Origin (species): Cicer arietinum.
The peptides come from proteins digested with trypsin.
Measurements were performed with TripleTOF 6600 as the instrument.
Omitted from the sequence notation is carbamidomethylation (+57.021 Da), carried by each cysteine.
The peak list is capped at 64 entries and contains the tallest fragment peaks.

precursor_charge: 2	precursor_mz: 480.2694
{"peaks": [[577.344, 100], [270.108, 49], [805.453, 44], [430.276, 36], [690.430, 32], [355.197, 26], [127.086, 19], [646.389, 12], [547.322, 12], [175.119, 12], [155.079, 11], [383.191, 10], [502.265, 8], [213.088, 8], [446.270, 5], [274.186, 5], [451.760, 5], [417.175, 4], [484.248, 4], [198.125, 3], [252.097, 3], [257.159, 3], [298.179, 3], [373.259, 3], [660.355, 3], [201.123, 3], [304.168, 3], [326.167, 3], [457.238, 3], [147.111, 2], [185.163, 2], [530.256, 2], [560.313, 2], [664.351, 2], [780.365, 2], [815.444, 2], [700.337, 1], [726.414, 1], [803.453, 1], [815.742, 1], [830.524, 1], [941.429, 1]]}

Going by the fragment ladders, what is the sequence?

Precursor: m/z 480.2694; charge: 2+; neutral mass: 958.524 Da.

From the C-terminus, the y series, with water plus one proton (19.018) as its origin:
y1 175.119: +156.101 = R
y2 274.186: +99.067 = V
y3 373.259: +99.073 = V
y4 430.276: +57.017 = G
y5 577.344: +147.068 = F
y6 690.430: +113.086 = L/I
y7 805.453: +115.023 = D
Delta (MH+ - last y): 154.08 = a mass that would fit G + P

Starting from a proton (1.007), the b series reads from the N-terminus:
b2 155.079: +154.072 = a mass that would fit G + P
b3 270.108: +115.029 = D
b4 383.191: +113.083 = L/I
b5 530.256: +147.065 = F

Partial sequence: [154.072 Da]DLFGVVR. Each L may be isoleucine.

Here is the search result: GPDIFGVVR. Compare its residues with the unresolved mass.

GP accounts for the 154.072 gap (calc. 154.074).
Total: 958.524 Da calculated, 958.524 Da from the precursor.

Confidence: 0.99
Peak assignments: 577.344 [y5] | 270.108 [b3] | 805.453 [y7] | 430.276 [y4] | 690.430 [y6] | 355.197 [a4] | 127.086 [a2] | 175.119 [y1] | 155.079 [b2] | 383.191 [b4] | 502.265 [a5] | 213.088 [PD internal] | 274.186 [y2] | 451.760 [y8++] | 252.097 [b3-H2O] | 257.159 [y2-NH3] | 373.259 [y3] | 530.256 [b5] | 560.313 [y5-NH3]